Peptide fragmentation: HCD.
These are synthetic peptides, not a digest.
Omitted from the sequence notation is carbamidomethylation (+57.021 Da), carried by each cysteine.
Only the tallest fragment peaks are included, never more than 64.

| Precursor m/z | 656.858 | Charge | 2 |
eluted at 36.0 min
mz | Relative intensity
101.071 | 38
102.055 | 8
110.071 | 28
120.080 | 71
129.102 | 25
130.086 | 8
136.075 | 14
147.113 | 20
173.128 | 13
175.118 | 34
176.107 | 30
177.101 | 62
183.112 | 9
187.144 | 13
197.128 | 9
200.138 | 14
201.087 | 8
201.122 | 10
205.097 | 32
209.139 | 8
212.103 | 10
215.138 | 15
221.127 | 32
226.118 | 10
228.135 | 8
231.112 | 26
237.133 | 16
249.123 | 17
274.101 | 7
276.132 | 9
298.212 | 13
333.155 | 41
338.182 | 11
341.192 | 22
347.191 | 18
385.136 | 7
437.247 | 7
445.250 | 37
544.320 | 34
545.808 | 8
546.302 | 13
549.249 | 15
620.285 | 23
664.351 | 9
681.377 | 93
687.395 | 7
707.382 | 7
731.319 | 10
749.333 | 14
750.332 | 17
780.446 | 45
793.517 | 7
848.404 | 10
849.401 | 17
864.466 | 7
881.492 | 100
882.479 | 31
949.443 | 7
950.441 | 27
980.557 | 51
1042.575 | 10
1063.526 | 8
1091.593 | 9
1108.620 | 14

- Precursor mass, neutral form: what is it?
  1311.701 Da, from (m/z − 1.00728) × 2.

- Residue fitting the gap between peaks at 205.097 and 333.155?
  Subtraction gives 128.058, which matches the residue mass of glutamine (Q) (128.059).

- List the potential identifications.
  GFQVTVHVGNVR
ID confidence: 99%

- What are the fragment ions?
  * 881.492 = y8
* 681.377 = y6
* 120.080 = Imm-F
* 177.101 = a2
* 980.557 = y9
* 780.446 = y7
* 333.155 = b3
* 101.071 = Imm-Q
* 445.250 = y4
* 175.118 = y1
* 544.320 = y5
* 205.097 = b2
* 110.071 = Imm-H
* 341.192 = y6(2+)
* 237.133 = int. VH
* 1108.620 = y10
* 200.138 = int. QV-28
* 546.302 = y10-17(2+)
* 173.128 = int. VT-28
* 338.182 = int. TVH
* 201.122 = int. VT
* 664.351 = y6-17
* 276.132 = int. FQ
* 1091.593 = y10-17
* 183.112 = int. VT-18
* 228.135 = int. QV
* 545.808 = y10-18(2+)
* 209.139 = int. VH-28
* 864.466 = y8-17
* 437.247 = int. VTVH

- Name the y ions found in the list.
  y1, y4, y5, y6, y7, y8, y9 and y10.

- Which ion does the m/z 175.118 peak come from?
  m/z 175.118 corresponds to y1, i.e. the last residue (R), charge 1+.

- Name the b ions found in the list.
  b2 and b3.